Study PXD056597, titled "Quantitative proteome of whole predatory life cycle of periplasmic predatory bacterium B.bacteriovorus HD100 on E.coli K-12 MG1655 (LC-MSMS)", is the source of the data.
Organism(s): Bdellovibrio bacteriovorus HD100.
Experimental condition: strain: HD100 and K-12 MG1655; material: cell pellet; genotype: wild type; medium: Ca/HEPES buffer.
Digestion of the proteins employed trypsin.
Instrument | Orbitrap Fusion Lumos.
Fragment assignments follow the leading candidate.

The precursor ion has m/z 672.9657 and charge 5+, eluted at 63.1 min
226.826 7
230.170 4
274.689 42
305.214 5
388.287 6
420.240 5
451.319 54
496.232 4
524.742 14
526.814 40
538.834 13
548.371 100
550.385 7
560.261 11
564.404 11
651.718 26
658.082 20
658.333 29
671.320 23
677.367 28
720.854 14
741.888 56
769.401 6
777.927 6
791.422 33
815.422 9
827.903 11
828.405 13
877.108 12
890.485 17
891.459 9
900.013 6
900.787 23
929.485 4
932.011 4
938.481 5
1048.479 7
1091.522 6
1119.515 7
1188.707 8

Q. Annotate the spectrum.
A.
451.32: y1
548.37: y2
274.69: y2++
777.93: y11++
890.49: y13++
420.24: b1
526.81: b4++
677.37: b6++
741.89: b7++
791.42: b8++
769.40: b14+++
877.11: b17+++
900.79: b18+++
938.48: b19+++
305.21: whole tag

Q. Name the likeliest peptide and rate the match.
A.
1) [+304.2071]-DAEK[+304.2071]WDEVPQIDRDHEGALPK[+304.2071] [very strong, 99%]

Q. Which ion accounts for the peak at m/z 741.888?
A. At m/z 741.888 the ion is b7++, which denotes the first 7 residues (DAEKWDE), charge 2+.